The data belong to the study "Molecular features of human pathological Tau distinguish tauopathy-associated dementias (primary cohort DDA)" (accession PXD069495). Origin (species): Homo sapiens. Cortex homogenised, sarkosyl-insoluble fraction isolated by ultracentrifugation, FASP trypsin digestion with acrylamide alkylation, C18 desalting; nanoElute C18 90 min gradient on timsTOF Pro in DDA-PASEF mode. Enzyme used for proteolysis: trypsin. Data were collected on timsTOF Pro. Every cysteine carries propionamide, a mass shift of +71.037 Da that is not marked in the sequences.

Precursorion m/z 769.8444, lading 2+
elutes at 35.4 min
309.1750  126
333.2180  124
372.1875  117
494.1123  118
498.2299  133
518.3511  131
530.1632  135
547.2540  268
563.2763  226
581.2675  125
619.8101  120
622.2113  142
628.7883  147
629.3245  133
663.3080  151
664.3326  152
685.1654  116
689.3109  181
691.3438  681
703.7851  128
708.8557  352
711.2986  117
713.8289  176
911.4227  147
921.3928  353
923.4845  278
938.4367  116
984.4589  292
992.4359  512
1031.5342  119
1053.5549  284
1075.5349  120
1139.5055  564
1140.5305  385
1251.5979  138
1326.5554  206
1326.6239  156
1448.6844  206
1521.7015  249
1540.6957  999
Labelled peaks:
691.3438 → y_6
1139.5055 → y_10
992.4359 → y_9
921.3928 → y_8
547.2540 → b_6
333.2180 → y_3
Call: AAAGEFADDPCSSVK (0.90)
Calculated monoisotopic mass: 1537.6719 Da | Matched intensity: 27% | Backbone bonds with an ion: 5 of 14 | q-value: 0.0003 | Observed mass: 1537.674 Da